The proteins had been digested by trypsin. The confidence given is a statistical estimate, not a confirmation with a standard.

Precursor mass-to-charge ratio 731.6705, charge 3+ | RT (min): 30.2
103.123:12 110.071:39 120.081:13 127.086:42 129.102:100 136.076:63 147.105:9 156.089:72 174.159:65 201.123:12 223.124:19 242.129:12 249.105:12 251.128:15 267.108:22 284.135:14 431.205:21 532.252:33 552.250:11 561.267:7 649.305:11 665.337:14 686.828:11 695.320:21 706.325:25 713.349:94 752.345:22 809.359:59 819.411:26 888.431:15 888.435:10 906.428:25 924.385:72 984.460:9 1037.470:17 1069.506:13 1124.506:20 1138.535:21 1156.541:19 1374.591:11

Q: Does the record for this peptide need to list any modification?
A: No, there is none to report.

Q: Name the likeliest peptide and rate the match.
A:
  GPSQAQHISYSLDGGYTFQH (secure)

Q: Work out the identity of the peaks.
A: {"284.135": "y2+", "431.205": "y3+", "532.252": "y4+", "695.320": "y5+", "752.345": "y6+", "809.359": "y7+", "924.385": "y8+", "1037.470": "y9+", "1124.506": "y10+", "1374.591": "y12+", "706.325": "b7+", "819.411": "b8+", "1069.506": "b10+", "1156.541": "b11+", "267.108": "y2-NH3+", "552.250": "b6-NH3+", "888.431": "b9-H2O+", "1138.535": "b11-H2O+", "127.086": "a2+", "201.123": "internal IS", "649.305": "internal PSQAQH", "110.071": "immonium H", "120.081": "immonium F", "136.076": "immonium Y"}

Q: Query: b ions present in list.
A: b7, b8, b10 and b11.